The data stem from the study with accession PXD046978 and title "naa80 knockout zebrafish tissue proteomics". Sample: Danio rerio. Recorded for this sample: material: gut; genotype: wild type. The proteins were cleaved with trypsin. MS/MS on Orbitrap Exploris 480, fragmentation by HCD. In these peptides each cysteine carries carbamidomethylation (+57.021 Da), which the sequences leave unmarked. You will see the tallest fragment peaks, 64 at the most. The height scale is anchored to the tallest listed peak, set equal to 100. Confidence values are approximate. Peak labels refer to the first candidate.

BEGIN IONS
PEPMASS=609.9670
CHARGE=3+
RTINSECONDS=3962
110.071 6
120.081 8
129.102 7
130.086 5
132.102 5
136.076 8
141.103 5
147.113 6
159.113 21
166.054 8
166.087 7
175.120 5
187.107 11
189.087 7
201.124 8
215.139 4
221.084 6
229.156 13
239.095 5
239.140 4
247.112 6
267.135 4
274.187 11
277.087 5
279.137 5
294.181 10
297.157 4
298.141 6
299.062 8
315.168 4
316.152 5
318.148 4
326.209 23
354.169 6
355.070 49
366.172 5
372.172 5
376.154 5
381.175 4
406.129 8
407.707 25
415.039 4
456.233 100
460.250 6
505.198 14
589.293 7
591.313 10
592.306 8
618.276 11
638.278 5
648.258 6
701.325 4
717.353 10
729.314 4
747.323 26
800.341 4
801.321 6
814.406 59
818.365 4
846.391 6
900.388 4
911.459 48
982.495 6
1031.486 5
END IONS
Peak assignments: {"175.120": "y1", "274.187": "y2", "460.250": "y4", "589.293": "y5", "717.353": "y6", "814.406": "y7", "407.707": "y7 2+", "911.459": "y8", "456.233": "y8 2+", "982.495": "y9", "247.112": "b2", "376.154": "b3", "505.198": "b4", "618.276": "b5", "747.323": "b6", "846.391": "b7", "729.314": "b6-H2O", "277.087": "int. M(ox)E", "406.129": "int. M(ox)EE", "638.278": "int. PPQEGE"}
Proposed sequence: VM(ox)EEIEVAPPQEGEVR, confident
Modifications: oxidation on M2; Chemical formula: C77H126N20O29S; Monoisotopic mass: 1826.8720 Da; Matched intensity: 52%; Backbone bonds with an ion: 13 of 15; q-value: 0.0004; Protein's organism: Danio rerio; Observed mass: 1826.879 Da; Order not shown by the fragments: V1-M2, G13-E14